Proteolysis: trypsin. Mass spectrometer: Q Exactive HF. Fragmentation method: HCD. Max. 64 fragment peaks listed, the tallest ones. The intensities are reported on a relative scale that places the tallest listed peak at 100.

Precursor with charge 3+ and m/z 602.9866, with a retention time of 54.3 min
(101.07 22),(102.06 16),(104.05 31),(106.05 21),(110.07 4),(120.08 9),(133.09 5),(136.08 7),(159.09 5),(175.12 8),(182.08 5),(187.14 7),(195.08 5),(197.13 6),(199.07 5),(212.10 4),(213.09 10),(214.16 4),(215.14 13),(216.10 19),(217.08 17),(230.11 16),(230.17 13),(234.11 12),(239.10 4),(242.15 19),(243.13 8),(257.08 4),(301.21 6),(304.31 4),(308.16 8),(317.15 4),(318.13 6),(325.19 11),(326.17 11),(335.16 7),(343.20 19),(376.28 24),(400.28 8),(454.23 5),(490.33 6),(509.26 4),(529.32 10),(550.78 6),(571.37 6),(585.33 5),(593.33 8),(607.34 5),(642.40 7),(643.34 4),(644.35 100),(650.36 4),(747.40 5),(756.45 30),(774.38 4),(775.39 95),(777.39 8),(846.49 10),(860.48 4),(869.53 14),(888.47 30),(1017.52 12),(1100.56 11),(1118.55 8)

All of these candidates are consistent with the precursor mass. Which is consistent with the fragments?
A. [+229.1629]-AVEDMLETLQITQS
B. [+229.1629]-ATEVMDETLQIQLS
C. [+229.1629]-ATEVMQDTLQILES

[+229.1629]-AVEDMLETLQITQS, labeled A.

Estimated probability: 99%
Peak labels:
- b4, 644.35
- b5, 775.39
- immonium M, 104.05
- b6, 888.47
- immonium Q, 101.07
- y1, 106.05
- internal-TLQ, 343.20
- y2-H2O, 216.10
- internal-LQ, 242.15
- y2-NH3, 217.08
- immonium E, 102.06
- internal-TQ, 230.11
- tag ion, 230.17
- internal-TL, 215.14
- b7, 1017.52
- y2, 234.11
- internal-TLQ-H2O, 325.19
- b8-H2O, 1100.56
- b3, 529.32
- internal-LE, 243.13
- b2, 400.28
- b8, 1118.55
- internal-TL-CO, 187.14
- y3, 335.16
- y3-NH3, 318.13
- b1, 301.21
- internal-TL-H2O, 197.13
- a5, 747.40
- y3-H2O, 317.15
- internal-LQ-CO, 214.16
- internal-TQ-H2O, 212.10
- a6, 860.48